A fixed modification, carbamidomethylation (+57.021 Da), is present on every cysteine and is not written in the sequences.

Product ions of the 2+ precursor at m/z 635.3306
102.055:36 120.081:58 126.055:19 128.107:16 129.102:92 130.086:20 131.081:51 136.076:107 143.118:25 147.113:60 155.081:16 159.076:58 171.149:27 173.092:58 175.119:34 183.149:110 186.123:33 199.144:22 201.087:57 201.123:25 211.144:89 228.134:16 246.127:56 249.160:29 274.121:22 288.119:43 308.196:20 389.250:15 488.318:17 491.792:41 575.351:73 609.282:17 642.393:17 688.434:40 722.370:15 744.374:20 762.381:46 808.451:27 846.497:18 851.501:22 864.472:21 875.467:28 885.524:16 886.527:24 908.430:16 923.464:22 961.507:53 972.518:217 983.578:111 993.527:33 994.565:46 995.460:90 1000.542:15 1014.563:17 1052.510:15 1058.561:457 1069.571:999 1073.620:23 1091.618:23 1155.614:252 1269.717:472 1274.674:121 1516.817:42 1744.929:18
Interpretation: AEPPIFYSFAK
P(correct): 99%
Chemical formula: C63H88N12O16
Calculated mass: 1268.6441 Da
Share of listed intensity explained: 40%
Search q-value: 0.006
Stretches of unproven order: A1-E2, F6-F9
Fragment annotation: 1069.571 [y9] | 972.518 [y8] | 136.076 [immonium Y] | 129.102 [y1-H2O] | 147.113 [y1] | 173.092 [a2] | 120.081 [immonium F] | 201.087 [b2] | 762.381 [y6] | 102.055 [immonium E] | 875.467 [y7] | 201.123 [y2-NH3] | 130.086 [y1-NH3] | 308.196 [internal PPI] | 744.374 [y6-H2O] | 1052.510 [b9]

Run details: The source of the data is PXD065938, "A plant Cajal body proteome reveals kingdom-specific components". Derived from Nicotiana benthamiana. The sample: material: leaf nuclear fractions and isolated Cajal bodies; extract: fluorescence-activated sorted nuclei and particles, crosslink reversed; method: label-free, Orbitrap Exploris 480, top20 HCD; pooled peak list. The peptides result from digestion with trypsin. Charge deconvolution was applied to those fragments whose charge was readable.